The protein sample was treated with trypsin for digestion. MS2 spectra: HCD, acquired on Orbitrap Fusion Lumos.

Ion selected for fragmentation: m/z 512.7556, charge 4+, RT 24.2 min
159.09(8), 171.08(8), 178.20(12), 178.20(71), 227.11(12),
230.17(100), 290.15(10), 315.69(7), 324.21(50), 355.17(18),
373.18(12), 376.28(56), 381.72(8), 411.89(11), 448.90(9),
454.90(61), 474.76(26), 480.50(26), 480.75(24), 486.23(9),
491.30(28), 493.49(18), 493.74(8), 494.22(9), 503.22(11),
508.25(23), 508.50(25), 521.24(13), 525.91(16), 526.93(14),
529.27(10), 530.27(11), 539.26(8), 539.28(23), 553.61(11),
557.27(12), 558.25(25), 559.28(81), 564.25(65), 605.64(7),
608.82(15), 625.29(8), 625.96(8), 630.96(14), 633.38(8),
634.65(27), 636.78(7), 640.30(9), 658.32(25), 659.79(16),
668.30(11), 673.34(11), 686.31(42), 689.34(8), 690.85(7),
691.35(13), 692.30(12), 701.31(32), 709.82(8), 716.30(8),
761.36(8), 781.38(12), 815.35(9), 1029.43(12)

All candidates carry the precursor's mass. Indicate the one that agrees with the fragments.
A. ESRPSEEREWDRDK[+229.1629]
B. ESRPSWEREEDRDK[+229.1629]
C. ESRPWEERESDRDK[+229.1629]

Final answer: A, ESRPSEEREWDRDK[+229.1629]. b and y ion matches: 17 for A, 10 for B and 9 for C.

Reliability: 99%
Peak assignments:
m/z 159.09: W immonium
m/z 230.17: intact tag
m/z 315.69: y3-17^2
m/z 324.21: y3^2
m/z 355.17: b3-18
m/z 373.18: b3
m/z 376.28: y1
m/z 381.72: y4^2
m/z 411.89: y7^3
m/z 454.90: y8^3
m/z 474.76: y5^2
m/z 480.50: y13^4
m/z 480.75: y13^4 iso1
m/z 486.23: b8^2
m/z 491.30: y2
m/z 508.25: precursor-18^4
m/z 508.50: precursor-17^4
m/z 526.93: y10^3
m/z 529.27: a5
m/z 530.27: y6-18^2
m/z 539.26: b5-18
m/z 539.28: y6^2
m/z 557.27: b5
m/z 558.25: b13^3
m/z 559.28: y11^3
m/z 608.82: y7-17^2
m/z 658.32: a6
m/z 668.30: b6-18
m/z 673.34: y8-17^2
m/z 686.31: b6
m/z 692.30: b11-18^2
m/z 701.31: b11^2
m/z 781.38: y10-17^2
m/z 815.35: b7